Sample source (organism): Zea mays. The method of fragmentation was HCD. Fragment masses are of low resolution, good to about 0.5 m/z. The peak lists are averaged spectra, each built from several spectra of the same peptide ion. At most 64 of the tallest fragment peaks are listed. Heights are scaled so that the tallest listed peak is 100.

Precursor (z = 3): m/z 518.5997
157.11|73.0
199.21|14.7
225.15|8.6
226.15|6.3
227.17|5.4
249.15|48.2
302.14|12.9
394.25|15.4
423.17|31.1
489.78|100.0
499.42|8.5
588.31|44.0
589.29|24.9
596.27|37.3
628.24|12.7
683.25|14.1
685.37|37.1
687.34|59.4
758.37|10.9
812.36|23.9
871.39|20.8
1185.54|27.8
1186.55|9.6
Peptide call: SPGKPSEEFATYIK
Est. probability: 0.90
Formula: C71H108N16O23
Calculated mass: 1552.7773 Da
Matched intensity: 48%
Cleavages seen: 5 of 13
Protein's organism: Zea mays
Order not fixed by the main ion series: G3-E7, F9-T11, Y12-K14
Matched peaks:
- y3, 423.17
- y7, 871.39
- y12^2, 685.37
- y13^3, 489.78
- b7, 683.25
- b8, 812.36
- a2, 157.11
- b5-H2O^2 or b3-NH3, 225.15